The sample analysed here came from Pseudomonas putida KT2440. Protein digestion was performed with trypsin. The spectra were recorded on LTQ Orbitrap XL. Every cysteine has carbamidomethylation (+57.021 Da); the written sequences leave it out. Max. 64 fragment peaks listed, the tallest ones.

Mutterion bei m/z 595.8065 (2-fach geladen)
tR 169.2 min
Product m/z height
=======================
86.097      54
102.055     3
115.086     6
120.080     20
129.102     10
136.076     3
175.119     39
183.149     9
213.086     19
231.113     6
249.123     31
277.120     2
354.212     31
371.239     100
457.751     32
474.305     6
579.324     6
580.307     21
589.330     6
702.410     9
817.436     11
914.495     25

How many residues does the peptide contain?
It has 10 residues.

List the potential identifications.
EFPDLDVSIR
How sure: 99%

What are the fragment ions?
86.097  immonium L/I
102.055  a1
120.080  immonium F
175.119  y1
213.086  internal-PD
249.123  a2
277.120  b2
457.751  y8++
474.305  y4
589.330  y5
702.410  y6
817.436  y7
914.495  y8

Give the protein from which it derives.
Transcriptional accessory protein (yhgF, Q88R88), residues 517 to 526.

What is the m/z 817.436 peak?
m/z 817.436 is y7: the last 7 residues (DLDVSIR), charge 1+.

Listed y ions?
y1, y4, y5, y6, y7 and y8.

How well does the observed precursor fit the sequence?
The m/z calculates to 595.8062, so the error is +0.5 ppm.